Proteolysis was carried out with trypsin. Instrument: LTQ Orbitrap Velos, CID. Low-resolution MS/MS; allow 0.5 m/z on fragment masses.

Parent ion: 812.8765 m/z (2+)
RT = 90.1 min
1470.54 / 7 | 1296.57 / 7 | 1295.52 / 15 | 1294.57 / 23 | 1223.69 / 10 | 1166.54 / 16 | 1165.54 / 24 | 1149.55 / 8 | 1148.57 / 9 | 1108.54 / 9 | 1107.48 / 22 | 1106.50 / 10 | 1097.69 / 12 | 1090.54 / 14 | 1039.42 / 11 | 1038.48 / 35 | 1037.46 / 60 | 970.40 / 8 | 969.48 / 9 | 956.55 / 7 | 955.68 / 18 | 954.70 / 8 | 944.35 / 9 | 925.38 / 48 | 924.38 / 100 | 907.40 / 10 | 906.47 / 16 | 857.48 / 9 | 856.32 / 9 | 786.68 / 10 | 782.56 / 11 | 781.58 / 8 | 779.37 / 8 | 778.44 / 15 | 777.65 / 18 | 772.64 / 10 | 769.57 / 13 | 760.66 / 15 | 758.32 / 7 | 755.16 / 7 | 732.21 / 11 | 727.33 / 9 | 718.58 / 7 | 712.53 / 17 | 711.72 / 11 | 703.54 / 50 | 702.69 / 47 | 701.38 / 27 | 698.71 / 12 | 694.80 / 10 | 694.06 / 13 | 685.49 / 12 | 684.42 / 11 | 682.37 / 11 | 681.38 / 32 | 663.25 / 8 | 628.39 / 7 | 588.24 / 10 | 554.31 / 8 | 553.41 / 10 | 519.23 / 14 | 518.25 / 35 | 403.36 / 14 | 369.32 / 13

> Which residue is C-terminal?
It is lysine (K).

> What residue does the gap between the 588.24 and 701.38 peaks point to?
The gap amounts to 113.14; the matching residue is leucine or isoleucine (L/I) at residue mass 113.08.

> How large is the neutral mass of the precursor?
1623.738 Da; that is (m/z − 1.00728) times 2.

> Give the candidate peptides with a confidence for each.
AMQEQLENYDFTK(+8.01) (confident)

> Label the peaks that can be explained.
{"y3": 403.36, "y4": 518.25, "y4 isotope": 519.23, "b5": 588.24, "y5-H2O": 663.25, "y5": 681.38, "y5 isotope": 682.37, "b6": 701.38, "y11++": 711.72, "y7": 924.38, "y7 isotope": 925.38, "b8": 944.35, "y8": 1037.46, "y8 isotope": 1038.48, "b9": 1107.48, "b9 isotope": 1108.54, "y9": 1165.54, "y9 isotope": 1166.54, "y10": 1294.57, "y10 isotope": 1295.52, "b12": 1470.54}

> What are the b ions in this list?
b5, b6, b8, b9 and b12.

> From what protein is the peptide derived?
EH domain-containing protein 4 (EHD4, Q9H223), residues 361 to 373.

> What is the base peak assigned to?
The peak at m/z 924.38 belongs to y7, i.e. the last 7 residues (ENYDFTK), charge 1+.

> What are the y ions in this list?
y3, y4, y5, y7, y8, y9, y10 and y11.